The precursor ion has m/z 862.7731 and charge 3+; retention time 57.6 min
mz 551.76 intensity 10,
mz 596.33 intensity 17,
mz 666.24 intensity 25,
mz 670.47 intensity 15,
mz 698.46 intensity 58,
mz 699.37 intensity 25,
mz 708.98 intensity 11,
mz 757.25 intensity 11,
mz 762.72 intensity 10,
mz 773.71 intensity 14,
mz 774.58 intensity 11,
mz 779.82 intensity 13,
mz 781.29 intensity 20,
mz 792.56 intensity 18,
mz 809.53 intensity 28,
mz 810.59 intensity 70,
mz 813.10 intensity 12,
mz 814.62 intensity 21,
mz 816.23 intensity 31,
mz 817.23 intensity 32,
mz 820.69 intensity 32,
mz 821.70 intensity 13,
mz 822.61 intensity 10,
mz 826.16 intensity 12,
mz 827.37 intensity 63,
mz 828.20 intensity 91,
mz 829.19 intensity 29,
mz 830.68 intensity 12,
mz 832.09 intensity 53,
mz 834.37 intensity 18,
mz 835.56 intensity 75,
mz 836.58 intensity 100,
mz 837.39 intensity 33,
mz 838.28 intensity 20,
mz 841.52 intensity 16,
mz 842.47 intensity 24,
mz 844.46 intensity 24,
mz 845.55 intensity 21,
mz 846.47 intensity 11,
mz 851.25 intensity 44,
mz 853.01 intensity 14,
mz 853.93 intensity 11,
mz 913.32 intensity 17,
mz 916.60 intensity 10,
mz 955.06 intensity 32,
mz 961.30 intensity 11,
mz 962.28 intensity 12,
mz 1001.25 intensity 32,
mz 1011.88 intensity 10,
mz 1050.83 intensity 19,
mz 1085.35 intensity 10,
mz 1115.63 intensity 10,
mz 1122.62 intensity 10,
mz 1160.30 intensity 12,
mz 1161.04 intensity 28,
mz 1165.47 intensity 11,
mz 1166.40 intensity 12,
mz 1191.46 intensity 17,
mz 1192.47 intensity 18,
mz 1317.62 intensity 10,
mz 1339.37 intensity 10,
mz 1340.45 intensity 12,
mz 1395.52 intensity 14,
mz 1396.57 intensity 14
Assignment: [Carbamidomethyl]-RVAGPQPAQTGAPQGSLGEYLFER, 35% or other, 65%
Ion assignments: {"913.32": "y7", "1395.52": "y12", "698.46": "y12(2+)", "762.72": "y14(2+)", "813.10": "y15(2+)", "961.30": "y18(2+)", "666.24": "b6", "834.37": "b8", "1191.46": "b12", "596.33": "b12(2+)", "708.98": "b14(2+)", "781.29": "b16(2+)", "1011.88": "b20(2+)", "1396.57": "y12 M+1"}

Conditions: Sample details: material: liver. The sample was digested using trypsin. Acquired with CID fragmentation. Fragment m/z values are accurate only to about 0.5.